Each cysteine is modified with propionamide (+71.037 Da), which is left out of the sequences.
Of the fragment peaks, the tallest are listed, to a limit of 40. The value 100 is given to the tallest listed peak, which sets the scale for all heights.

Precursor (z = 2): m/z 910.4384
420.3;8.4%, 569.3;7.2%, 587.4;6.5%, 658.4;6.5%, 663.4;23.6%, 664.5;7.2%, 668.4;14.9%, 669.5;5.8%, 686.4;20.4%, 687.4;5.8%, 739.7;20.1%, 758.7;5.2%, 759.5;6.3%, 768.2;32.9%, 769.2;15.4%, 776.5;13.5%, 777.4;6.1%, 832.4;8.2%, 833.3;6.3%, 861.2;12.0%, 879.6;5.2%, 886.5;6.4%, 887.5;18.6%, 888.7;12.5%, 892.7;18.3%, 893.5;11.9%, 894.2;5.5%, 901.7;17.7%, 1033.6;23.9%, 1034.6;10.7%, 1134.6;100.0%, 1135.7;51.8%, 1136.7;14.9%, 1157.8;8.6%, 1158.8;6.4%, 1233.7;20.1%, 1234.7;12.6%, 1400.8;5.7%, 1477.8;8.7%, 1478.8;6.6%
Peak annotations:
420.3 → y4
569.3 → b6-H2O
587.4 → b6
658.4 → a7
663.4 → y6
664.5 → y6 iso1
668.4 → b7-H2O
669.5 → b7-H2O iso1
686.4 → b7
687.4 → b7 iso1
739.7 → y13^2
768.2 → y14^2
776.5 → y7
777.4 → y7 iso1
832.4 → y15^2
861.2 → y16^2
886.5 → y8-H2O
887.5 → y8-NH3
888.7 → y8-NH3 iso1
901.7 → prec-H2O^2
1033.6 → y9
1034.6 → y9 iso1
1134.6 → y10
1135.7 → y10 iso1
1233.7 → y11
1234.7 → y11 iso1
1400.8 → b13
1477.8 → y13
1478.8 → y13 iso1
Peptide: VGEGPFVTEQINETGDK (near certain)
Monoisotopic mass: 1818.8636 Da
Precursor error: -0.7 ppm
Share of listed intensity explained: 83%
Bonds covered: 10 of 16
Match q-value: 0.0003
Protein match: Adenylosuccinate synthetase (purA, Q181Q7)
Organism: Clostridioides difficile
Precursor neutral mass: 1818.862 Da
Order taken from the database: P5-F6, E9-Q10, N12-E13, T14-K17

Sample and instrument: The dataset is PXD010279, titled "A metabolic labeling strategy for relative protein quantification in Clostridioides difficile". Sample species: Clostridioides difficile 630. Sample details: strain: 630Δerm; material: cells; extract: cytosolic protein fraction; medium: brain heart infusion (BHI) complex medium; time: late exponential phase; internal standard: 15N-labelled cells grown on 15N-CDCM. Digestion of the proteins employed trypsin. Acquired on LTQ Orbitrap Velos with CID. Fragment m/z values are accurate only to about 0.5.